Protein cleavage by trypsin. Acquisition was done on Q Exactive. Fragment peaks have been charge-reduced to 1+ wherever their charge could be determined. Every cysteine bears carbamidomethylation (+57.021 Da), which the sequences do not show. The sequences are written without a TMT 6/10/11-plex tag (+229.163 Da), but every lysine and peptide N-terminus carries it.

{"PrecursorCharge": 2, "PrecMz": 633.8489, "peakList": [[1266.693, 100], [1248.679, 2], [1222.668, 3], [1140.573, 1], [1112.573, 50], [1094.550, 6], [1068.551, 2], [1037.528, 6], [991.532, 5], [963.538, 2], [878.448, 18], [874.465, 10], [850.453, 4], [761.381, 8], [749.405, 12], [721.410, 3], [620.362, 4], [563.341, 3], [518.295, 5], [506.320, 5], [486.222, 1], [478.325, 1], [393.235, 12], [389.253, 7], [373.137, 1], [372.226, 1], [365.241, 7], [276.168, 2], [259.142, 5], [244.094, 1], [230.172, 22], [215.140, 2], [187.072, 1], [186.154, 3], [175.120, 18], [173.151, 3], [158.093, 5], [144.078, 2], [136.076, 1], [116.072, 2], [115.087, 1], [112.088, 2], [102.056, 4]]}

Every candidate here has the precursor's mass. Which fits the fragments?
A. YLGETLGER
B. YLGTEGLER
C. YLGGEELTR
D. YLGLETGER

C fits best.

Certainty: firm
Assigned peaks:
102.056  Imm-E
112.088  Imm-R-NH3
136.076  Imm-Y
158.093  y1-NH3
175.120  y1
230.172  tag ion
244.094  internal-GGE
259.142  y2-NH3
276.168  y2
365.241  a1
372.226  y3-NH3
373.137  internal-GGEE
389.253  y3
393.235  b1
478.325  a2
506.320  b2
518.295  y4
563.341  b3
620.362  b4
721.410  a5
749.405  b5
761.381  y7
850.453  a6
874.465  y8
878.448  b6
963.538  a7
991.532  b7
1266.693  parent